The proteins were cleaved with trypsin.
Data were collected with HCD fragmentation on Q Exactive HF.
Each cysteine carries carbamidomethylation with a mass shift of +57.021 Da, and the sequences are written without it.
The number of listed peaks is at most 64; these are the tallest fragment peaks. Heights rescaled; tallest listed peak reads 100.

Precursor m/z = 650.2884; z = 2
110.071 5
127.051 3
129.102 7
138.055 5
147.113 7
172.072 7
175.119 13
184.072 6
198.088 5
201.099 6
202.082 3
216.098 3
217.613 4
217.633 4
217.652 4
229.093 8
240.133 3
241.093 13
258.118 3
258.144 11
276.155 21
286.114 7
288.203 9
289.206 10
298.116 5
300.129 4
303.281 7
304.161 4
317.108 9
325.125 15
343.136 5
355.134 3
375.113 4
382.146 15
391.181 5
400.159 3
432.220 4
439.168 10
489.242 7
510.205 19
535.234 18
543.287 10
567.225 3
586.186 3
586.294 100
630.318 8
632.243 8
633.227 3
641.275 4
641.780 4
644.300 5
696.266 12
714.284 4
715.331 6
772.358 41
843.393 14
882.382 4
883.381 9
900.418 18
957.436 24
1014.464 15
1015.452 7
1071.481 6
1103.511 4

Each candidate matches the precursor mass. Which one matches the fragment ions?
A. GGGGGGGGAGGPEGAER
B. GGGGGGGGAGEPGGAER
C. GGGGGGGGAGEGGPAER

B, which is GGGGGGGGAGEPGGAER.

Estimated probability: 0.99
Peak annotations: 586.294 y_6, 772.358 y_8, 957.436 y_11, 510.205 b_9-H2O, 900.418 y_10, 1014.464 y_12, 325.125 b_6-H2O, 382.146 b_7-H2O, 843.393 y_9, 175.119 y_1, 696.266 b_11-H2O, 439.168 b_8-H2O, 883.381 y_10-NH3, 229.093 b_4, 286.114 b_5, 172.072 b_3, 489.242 y_5, 1071.481 y_13, 715.331 y_7, 201.099 a_4, 343.136 b_6, 641.780 prec-NH3^2+, 714.284 b_11, 641.275 prec-H2O^2+, 432.220 y_4, 304.161 y_2, 567.225 b_10-H2O, 400.159 b_7, 258.118 a_5